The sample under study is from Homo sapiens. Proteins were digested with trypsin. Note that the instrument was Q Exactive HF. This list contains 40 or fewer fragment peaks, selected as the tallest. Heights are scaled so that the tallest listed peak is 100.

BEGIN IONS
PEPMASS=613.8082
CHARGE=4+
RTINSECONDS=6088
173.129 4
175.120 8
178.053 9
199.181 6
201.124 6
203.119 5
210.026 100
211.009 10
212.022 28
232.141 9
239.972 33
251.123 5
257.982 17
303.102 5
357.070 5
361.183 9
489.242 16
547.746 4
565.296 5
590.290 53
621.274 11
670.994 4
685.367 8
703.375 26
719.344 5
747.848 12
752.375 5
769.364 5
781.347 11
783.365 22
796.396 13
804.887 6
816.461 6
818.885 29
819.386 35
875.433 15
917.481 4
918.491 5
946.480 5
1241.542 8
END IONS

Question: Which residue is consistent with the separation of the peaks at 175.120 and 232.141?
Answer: The separation is 57.021, consistent with glycine (G) at residue mass 57.021.

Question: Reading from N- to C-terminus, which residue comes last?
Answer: Arginine [R].

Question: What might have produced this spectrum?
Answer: KSAYC[+57.0215]PYSHFPVGAALLTQEGR [99%]

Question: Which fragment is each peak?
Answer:
y1: 175.120
y2: 232.141
y3: 361.183
y4: 489.242
b9^2+: 547.746
y5: 590.290
b10^2+: 621.274
y6-18: 685.367
y6: 703.375
b13^2+: 747.848
b14^2+: 783.365
y7: 816.461
b15^2+: 818.885
b15^2+ 13C: 819.386
b16^2+: 875.433
b10: 1241.542

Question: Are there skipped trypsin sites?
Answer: 1, after K1.

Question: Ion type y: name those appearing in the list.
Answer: y1, y2, y3, y4, y5, y6 and y7.

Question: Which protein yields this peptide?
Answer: Cytidine deaminase (CDA, P32320), residues 27 to 48.